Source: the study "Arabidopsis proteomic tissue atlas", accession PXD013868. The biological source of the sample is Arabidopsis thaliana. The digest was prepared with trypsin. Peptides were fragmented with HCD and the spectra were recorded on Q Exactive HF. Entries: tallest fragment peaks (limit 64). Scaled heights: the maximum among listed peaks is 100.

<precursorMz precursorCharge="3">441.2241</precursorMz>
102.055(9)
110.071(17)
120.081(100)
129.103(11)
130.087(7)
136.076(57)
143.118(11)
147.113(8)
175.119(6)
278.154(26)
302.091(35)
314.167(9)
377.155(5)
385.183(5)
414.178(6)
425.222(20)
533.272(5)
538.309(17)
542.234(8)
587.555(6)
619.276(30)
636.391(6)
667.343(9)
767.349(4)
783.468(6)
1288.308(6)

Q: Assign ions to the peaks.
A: 102.055 [imm(E)], 110.071 [imm(H)], 120.081 [imm(F)], 129.103 [y1-18], 130.087 [y1-17], 147.113 [y1], 278.154 [y2], 414.178 [b3], 425.222 [y3], 538.309 [y4], 542.234 [b4], 667.343 [y5]

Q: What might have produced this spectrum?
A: FEHQLELFMK
Confidence in the match: very high

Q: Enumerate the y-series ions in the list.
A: y1, y2, y3, y4 and y5.